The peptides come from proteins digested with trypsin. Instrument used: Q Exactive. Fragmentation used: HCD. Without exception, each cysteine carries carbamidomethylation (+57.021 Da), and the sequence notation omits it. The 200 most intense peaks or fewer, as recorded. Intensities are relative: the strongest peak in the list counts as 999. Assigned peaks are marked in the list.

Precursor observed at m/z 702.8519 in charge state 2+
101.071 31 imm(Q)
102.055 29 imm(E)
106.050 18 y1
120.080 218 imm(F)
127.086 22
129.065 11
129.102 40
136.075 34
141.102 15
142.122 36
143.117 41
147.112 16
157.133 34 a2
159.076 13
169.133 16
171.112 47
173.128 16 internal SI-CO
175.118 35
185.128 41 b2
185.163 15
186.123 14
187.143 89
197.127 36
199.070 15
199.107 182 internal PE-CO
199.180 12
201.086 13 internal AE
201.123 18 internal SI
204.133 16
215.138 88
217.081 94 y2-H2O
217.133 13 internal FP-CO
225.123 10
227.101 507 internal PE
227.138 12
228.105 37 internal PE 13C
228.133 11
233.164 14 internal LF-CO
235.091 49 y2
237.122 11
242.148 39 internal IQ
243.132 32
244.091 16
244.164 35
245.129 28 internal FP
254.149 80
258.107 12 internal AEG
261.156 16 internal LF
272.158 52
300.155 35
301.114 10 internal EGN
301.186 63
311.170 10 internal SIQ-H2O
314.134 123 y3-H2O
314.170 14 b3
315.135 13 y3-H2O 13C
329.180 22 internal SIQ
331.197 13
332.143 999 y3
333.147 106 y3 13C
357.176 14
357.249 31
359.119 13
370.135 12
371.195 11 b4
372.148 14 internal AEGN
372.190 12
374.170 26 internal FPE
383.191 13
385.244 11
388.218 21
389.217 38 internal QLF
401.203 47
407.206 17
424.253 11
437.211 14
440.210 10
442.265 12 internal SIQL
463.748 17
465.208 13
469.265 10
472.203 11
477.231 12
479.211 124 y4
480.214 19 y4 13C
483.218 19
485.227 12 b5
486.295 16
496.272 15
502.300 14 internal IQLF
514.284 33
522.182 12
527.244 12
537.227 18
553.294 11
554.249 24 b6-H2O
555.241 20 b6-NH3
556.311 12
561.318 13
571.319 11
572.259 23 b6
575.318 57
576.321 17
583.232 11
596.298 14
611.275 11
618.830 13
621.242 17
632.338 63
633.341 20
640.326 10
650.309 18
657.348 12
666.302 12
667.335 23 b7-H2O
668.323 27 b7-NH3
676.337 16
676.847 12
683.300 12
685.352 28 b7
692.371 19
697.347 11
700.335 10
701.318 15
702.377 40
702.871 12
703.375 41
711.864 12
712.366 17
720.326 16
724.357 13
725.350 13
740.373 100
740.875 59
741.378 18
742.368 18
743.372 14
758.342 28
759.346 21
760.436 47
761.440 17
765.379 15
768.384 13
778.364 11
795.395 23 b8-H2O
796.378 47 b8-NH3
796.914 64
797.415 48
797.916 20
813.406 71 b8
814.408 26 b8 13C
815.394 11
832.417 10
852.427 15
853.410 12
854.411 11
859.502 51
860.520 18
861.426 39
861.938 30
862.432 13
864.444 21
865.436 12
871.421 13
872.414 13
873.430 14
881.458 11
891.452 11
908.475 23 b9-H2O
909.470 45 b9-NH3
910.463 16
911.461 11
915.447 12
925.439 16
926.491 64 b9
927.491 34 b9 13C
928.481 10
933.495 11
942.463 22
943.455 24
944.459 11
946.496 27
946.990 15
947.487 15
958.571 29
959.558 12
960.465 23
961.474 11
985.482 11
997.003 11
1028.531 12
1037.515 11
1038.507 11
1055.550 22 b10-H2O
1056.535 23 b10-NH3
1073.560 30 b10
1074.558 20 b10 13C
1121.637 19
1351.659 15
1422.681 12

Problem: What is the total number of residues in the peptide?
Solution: A total of 13 residues.

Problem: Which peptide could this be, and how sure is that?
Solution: LAEGNSIQLFPES (confidence 99%)

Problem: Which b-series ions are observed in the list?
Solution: b2, b3, b4, b5, b6, b7, b8, b9 and b10.

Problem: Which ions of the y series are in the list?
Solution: y1, y2, y3 and y4.

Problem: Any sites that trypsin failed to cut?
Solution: No missed cleavages.